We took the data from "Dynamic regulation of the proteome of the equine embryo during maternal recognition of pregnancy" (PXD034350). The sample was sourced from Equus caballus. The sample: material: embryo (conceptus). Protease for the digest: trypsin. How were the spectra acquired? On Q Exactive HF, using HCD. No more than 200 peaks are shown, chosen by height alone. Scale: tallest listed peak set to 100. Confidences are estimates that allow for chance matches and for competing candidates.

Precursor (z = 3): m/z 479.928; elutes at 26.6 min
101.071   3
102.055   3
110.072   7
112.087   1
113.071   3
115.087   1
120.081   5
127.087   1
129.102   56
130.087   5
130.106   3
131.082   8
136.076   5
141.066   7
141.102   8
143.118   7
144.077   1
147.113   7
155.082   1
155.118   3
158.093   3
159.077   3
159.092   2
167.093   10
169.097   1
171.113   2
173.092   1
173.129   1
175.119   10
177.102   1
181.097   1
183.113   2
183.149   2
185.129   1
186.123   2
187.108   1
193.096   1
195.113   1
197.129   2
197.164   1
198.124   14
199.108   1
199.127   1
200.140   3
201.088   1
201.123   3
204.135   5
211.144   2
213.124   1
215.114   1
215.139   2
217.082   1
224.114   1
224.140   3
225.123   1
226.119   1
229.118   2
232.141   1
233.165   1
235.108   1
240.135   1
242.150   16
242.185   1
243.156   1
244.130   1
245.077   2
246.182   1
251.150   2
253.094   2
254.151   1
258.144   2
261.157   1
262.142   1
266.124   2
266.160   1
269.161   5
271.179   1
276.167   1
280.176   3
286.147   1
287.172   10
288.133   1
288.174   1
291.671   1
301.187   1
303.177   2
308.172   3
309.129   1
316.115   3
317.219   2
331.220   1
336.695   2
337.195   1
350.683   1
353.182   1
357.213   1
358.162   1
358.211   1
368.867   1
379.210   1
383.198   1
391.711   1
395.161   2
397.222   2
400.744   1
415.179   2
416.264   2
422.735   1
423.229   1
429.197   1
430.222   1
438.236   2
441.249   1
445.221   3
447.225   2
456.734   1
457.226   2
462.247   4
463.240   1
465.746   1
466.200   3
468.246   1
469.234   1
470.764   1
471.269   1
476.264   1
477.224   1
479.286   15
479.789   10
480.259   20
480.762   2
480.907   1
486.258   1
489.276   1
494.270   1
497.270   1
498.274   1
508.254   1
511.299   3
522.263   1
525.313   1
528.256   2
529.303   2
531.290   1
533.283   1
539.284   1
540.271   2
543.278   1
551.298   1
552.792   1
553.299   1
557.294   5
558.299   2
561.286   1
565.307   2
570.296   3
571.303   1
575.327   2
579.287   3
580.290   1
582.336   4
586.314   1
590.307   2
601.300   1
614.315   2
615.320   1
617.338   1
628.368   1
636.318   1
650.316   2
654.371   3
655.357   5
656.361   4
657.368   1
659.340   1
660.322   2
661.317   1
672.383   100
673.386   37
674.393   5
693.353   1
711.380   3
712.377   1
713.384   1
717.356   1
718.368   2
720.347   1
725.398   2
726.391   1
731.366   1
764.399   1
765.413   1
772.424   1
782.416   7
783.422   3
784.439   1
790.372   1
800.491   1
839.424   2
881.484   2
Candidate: KLDEAVAEAH(cam)LGK
Reliability: 40%
Assignments: 102.055: immonium E | 110.072: immonium H | 129.102: y1-18 | 130.087: y1-17 | 130.106: y1-18 M+1 | 147.113: y1 | 186.123: y2-18 | 187.108: y2-17 | 204.135: y2 | 242.185: b2 | 291.671: y5^2 | 317.219: y3 | 357.213: b3 | 383.198: y7-17^2 | 391.711: y7^2 | 441.249: y8^2 | 468.246: b4-18 | 469.234: b4-17 | 486.258: b4 | 494.270: y4-17 | 511.299: y4 | 529.303: a5 | 539.284: b5-18 | 540.271: b5-17 | 557.294: b5 | 558.299: b5 M+1 | 561.286: b10^2 | 565.307: y5-17 | 582.336: y5 | 711.380: y6 | 712.377: y6 M+1 | 713.384: y6 M+2 | 764.399: y7-18 | 782.416: y7 | 783.422: y7 M+1 | 839.424: b8-17 | 881.484: y8